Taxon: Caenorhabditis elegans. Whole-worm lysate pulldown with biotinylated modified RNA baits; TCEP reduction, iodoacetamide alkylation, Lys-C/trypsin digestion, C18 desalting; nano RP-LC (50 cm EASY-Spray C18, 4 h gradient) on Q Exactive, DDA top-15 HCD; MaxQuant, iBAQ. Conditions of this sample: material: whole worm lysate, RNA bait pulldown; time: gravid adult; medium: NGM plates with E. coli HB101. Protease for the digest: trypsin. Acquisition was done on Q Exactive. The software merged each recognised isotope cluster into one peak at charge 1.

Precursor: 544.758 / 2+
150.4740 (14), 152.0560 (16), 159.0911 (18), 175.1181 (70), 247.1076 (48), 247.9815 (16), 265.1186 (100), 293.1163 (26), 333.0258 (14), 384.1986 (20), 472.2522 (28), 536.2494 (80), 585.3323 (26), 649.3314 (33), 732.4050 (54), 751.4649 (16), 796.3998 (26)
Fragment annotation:
y1: 175.12
y4: 536.25
y5: 649.33
y6: 796.40
b2: 293.12
y4-CH4SO: 472.25
y5-CH4SO: 585.33
y6-CH4SO: 732.41
a2: 265.12
Interpretation: EYFLDM[Oxidation]VR
Match probability: 99%
PTMs: oxidation on M6
Formula: C49H73N11O15S
Theoretical neutral mass: 1087.5008 Da
Backbone bonds with an ion: 4 of 7
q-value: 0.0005
From protein: DNA topoisomerase 2 top-2 (top-2, Q23670)
Position in protein: 661-668
Observed mass: 1087.501 Da
Stretches of unproven order: E1-Y2, D5-V7